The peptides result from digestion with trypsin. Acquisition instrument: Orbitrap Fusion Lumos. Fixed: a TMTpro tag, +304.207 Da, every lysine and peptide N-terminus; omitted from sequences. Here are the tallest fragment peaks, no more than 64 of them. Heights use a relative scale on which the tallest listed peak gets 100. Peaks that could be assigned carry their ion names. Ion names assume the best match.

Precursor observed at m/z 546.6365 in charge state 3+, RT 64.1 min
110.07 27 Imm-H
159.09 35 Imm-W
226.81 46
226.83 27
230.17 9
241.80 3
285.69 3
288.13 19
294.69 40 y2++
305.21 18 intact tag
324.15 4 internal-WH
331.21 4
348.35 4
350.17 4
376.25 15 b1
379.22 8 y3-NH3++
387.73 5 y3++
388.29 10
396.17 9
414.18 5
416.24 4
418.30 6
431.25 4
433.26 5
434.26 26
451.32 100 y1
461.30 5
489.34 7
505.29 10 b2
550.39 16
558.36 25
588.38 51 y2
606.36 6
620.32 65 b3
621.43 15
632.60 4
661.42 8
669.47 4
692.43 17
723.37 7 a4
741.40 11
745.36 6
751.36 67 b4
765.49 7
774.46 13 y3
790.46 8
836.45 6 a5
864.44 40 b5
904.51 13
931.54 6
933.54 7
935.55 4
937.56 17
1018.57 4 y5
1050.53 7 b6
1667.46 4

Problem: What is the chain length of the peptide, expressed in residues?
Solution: Residues: 8.

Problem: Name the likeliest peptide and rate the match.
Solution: AEN[Deamidated]MLWHK (0.99)

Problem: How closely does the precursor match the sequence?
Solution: The m/z should be 546.6370 in theory, so the error is -1.0 ppm.

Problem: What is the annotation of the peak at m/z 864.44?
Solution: For m/z 864.44, the assignment is b5: the first 5 residues (AENML), charge 1+.